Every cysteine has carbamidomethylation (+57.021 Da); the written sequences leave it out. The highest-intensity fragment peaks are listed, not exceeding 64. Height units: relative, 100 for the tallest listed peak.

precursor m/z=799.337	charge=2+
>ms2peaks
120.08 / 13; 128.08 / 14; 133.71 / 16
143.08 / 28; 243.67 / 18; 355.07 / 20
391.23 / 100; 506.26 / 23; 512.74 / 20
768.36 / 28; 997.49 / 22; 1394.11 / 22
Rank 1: AAGDGDDDLDFDPFK
ID confidence: 0.90
PTMs: none | Calculated mass: 1596.6580 Da | Matched intensity: 59% | Backbone bonds with an ion: 4 of 14 | Observed mass: 1596.659 Da | Stretches of unproven order: G3-L9, D10-F11, P13-K15
Fragment assignments:
ion	m/z
y3	391.23
y4	506.26
y6	768.36
b2	143.08
imm. F	120.08

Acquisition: The study's record names Spodoptera frugiperda and Trichoplusia ni. Sample details: strain: High Five; material: cells; extract: tryptic peptides, high pH reversed-phase prefractionated; method: MaxQuant Andromeda peak list, HCD FTMS. Protease used: trypsin. Fragment peaks have been charge-reduced to 1+ wherever their charge could be determined.